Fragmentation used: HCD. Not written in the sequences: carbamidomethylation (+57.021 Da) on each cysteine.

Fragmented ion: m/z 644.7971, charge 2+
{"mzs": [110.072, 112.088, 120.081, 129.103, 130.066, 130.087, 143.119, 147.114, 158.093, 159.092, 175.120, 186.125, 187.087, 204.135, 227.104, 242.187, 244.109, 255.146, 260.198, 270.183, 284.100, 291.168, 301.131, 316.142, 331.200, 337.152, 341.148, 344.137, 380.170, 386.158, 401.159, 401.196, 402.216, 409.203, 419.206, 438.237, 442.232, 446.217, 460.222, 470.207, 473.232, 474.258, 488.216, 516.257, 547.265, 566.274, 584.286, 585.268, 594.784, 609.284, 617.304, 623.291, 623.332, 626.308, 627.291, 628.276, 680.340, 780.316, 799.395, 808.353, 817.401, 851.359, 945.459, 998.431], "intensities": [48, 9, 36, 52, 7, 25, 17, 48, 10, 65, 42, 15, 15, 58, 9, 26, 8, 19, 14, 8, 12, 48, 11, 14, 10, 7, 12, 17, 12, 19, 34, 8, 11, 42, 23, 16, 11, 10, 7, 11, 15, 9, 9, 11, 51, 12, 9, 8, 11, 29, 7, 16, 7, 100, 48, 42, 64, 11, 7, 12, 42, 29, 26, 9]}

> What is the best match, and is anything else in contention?
[+43.0058]-GGWGAHGGGAFSGK
Conf.: 99%
Runners-up: none found

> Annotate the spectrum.
imm(W) = 159.092, y8 = 680.340, y2 = 204.135, y1-H2O = 129.103, y3 = 291.168, imm(H) = 110.072, y1 = 147.114, y9 = 817.401, y9^2 = 409.203, imm(F) = 120.081, b4 = 401.159, b10 = 851.359, y11 = 945.459, y1-NH3 = 130.087, b3 = 344.137, y4 = 438.237, y2-H2O = 186.125, y11^2 = 473.232, a3 = 316.142, y12^2 = 566.274, b9 = 780.316, y13^2 = 594.784, int GWG = 301.131, b11 = 998.431, int GW = 244.109, y9-H2O = 799.395

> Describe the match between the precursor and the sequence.
The m/z should be 644.7945 in theory, so the error is +4.0 ppm.

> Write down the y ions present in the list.
y1, y2, y3, y4, y8, y9, y11, y12 and y13.